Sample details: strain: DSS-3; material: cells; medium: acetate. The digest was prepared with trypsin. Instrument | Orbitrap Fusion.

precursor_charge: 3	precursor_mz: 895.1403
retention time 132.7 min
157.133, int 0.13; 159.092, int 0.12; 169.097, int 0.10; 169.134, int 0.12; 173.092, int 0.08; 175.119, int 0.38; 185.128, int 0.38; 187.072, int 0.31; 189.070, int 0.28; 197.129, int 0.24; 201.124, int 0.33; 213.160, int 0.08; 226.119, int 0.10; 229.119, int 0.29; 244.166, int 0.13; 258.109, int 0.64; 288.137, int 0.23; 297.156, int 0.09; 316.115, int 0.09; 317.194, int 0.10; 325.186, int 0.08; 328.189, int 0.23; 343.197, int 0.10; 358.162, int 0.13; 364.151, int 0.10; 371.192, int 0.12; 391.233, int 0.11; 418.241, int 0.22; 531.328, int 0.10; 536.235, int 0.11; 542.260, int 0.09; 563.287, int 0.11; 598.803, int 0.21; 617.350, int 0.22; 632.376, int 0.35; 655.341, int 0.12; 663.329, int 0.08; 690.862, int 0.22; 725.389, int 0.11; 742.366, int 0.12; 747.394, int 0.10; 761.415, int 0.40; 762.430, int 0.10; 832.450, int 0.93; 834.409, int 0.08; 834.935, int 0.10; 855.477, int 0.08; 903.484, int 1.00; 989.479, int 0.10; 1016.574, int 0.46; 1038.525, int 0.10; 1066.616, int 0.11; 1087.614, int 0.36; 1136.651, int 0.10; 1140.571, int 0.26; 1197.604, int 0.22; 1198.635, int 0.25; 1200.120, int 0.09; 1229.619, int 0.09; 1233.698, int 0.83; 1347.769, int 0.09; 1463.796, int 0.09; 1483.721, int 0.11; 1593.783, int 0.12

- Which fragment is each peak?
  y1 at 175.119 | y3 at 317.194 | y4 at 418.241 | y5 at 531.328 | y6 at 632.376 | y7 at 761.415 | y8 at 832.450 | y9 at 903.484 | y10 at 1016.574 | y11 at 1087.614 | y24(2+) at 1198.635 | b2 at 189.070 | b3 at 288.137 | b13(2+) at 663.329 | b15 at 1483.721 | b15(2+) at 742.366 | b17(2+) at 834.409 | internal-AL-28 at 157.133 | internal-VP-28 at 169.134 | internal-TA at 173.092 | internal-AL at 185.128 | internal-EG at 187.072 | internal-VP at 197.129 | internal-VL at 213.160 | internal-SALA at 343.197

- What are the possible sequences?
  MGVPVVLRDEGGDSALALAAETLTAAR
Chance of being right: 0.99
Close rivals: none found